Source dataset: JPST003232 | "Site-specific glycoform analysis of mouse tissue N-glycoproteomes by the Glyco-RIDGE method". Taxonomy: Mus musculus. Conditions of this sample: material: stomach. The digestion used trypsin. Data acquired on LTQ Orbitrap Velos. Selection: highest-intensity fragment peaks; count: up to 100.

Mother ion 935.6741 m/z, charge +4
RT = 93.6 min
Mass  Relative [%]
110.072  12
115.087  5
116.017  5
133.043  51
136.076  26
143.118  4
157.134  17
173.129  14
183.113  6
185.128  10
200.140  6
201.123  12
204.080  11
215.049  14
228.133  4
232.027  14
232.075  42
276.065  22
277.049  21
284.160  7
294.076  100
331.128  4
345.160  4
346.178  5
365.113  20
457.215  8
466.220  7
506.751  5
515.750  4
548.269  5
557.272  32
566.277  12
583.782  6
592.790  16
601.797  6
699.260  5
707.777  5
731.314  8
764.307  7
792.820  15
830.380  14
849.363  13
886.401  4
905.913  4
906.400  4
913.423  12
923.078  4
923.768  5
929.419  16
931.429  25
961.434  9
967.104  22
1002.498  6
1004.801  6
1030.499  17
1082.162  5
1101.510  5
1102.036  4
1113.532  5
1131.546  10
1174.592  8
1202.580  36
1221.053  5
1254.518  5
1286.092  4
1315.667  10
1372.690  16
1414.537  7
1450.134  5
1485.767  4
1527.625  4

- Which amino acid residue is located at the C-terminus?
  The residue is aspartate (D).

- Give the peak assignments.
  110.07 -> H immonium, 133.04 -> C(cam) immonium, 136.08 -> Y immonium, 157.13 -> a2, 173.13 -> int. VT-CO, 183.11 -> int. VT-H2O, 185.13 -> b2, 200.14 -> int. NL-CO, 201.12 -> int. VT, 204.08 -> int. AC(cam)-CO, 228.13 -> int. NL, 232.08 -> int. AC(cam), 276.07 -> y2-H2O, 294.08 -> y2, 345.16 -> b3, 365.11 -> y3, 457.22 -> b8-H2O²⁺, 466.22 -> b8²⁺, 506.75 -> b9-H2O²⁺, 515.75 -> b9²⁺, 557.27 -> b10-H2O²⁺, 566.28 -> b10²⁺, 592.79 -> b11-H2O²⁺, 601.80 -> b11²⁺, 731.31 -> b6, 830.38 -> b7, 913.42 -> b8-H2O, 931.43 -> b8, 967.10 -> b26³⁺, 1002.50 -> a9, 1004.80 -> b27³⁺, 1030.50 -> b9, 1101.51 -> b20²⁺, 1113.53 -> b10-H2O, 1131.55 -> b10, 1174.59 -> a11, 1202.58 -> b11, 1315.67 -> b12, 1372.69 -> b13, 1485.77 -> b14

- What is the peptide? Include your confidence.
  * ALC(cam)DRDVTVTAIGIGDMFHETHESENLYSIAC(cam)D [99%]

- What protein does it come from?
  Collagen alpha-2(VI) chain (Col6a2, Q02788), residues 761 to 793.

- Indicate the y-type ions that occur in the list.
  y2 and y3.

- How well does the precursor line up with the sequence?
  Calculated m/z 935.6723 implies an error of +1.9 ppm.

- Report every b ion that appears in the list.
  b2, b3, b6, b7, b8, b9, b10, b11, b12, b13, b14, b20, b26 and b27.